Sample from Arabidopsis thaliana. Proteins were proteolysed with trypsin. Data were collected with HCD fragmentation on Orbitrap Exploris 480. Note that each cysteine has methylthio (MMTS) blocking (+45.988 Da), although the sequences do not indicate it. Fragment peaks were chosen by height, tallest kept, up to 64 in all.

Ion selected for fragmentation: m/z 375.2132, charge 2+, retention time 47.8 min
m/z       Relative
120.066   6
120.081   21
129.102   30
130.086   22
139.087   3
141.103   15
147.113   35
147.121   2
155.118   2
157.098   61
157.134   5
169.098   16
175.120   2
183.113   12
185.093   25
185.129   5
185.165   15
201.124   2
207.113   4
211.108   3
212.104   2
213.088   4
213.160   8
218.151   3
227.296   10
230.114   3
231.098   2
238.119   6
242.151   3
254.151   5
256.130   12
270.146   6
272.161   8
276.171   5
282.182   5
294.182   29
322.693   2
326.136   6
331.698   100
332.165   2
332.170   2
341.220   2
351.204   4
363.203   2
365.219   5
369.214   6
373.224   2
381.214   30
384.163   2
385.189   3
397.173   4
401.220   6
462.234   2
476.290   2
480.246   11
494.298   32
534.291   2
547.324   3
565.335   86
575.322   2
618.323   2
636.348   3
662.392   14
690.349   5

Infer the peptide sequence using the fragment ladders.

The precursor at m/z 375.2132, charge 2+, has a neutral mass of 748.412 Da.

The y series goes from the C-terminus, and its starting value is water plus a proton (19.018):
y1 147.113: +128.095 = K
y2 294.182: +147.069 = F
y3 381.214: +87.032 = S
y4 494.298: +113.084 = L/I
y5 565.335: +71.037 = A
y6 662.392: +97.057 = P
Subtract the last y ion from the whole peptide (MH+): 87.03 = S

b series from the N-terminal end, starting value H+ (1.007):
b2 185.093: +184.086 = a gap consistent with P + S
b3 256.130: +71.037 = A
b4 369.214: +113.084 = L/I
The whole peptide (MH+ - H2O) lies 362.19 above the last b ion, matching a gap, left open

So the match is SPALSFK, and its mass works out to 748.412 Da. Telling L from I takes more than these masses.

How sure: 0.99
Fragment ions:
331.70: y6^2+
565.34: y5
157.10: a2
147.11: y1
494.30: y4
129.10: y1-H2O
381.21: y3
294.18: y2
185.09: b2
130.09: y1-NH3
120.08: imm. F
169.10: PA internal
141.10: PA-CO internal
662.39: y6
256.13: b3
183.11: LS-H2O internal
272.16: ALS internal
238.12: b3-H2O
369.21: b4
157.13: AL-CO internal
185.13: AL internal
254.15: ALS-H2O internal
276.17: y2-H2O
282.18: PAL internal
351.20: b4-H2O
547.32: y5-H2O
322.69: y6-H2O^2+
476.29: y4-H2O
363.20: y3-H2O
201.12: LS internal
341.22: a4